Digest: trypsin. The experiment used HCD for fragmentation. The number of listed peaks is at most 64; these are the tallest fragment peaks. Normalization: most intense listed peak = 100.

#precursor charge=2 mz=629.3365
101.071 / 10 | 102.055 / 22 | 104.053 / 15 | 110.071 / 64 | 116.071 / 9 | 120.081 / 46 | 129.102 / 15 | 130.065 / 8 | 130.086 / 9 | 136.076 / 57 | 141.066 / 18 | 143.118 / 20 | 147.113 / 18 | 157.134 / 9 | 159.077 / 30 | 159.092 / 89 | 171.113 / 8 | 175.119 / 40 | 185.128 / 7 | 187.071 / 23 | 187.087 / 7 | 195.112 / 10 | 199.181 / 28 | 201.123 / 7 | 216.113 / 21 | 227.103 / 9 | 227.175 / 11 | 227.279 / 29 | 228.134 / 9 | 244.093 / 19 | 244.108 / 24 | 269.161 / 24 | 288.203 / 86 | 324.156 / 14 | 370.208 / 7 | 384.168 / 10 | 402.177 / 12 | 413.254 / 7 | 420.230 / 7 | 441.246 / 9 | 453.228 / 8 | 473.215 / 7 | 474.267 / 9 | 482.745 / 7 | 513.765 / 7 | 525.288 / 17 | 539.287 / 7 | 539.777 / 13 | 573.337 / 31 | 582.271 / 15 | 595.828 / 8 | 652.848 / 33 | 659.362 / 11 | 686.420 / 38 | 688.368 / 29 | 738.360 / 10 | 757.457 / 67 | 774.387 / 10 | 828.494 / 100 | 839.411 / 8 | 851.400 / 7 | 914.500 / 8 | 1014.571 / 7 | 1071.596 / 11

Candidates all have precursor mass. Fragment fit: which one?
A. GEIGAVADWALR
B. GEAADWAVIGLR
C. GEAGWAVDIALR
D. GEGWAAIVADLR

Selected: D, GEGWAAIVADLR. Totals of matched b and y ions: 4 for A, 4 for B, 6 for C and 11 for D.

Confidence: confident
Labelled peaks: {"y8": 828.49, "immonium W": 159.09, "y2": 288.20, "y7": 757.46, "y1": 175.12, "y6": 686.42, "y5": 573.34, "a2": 159.08, "int GW": 244.11, "b2": 187.07, "immonium E": 102.06, "int GW-CO": 216.11, "int VA-CO": 143.12, "b3": 244.09, "y10": 1071.60, "int AI-CO": 157.13, "y4": 474.27, "int VA": 171.11, "int AI": 185.13, "y9": 1014.57}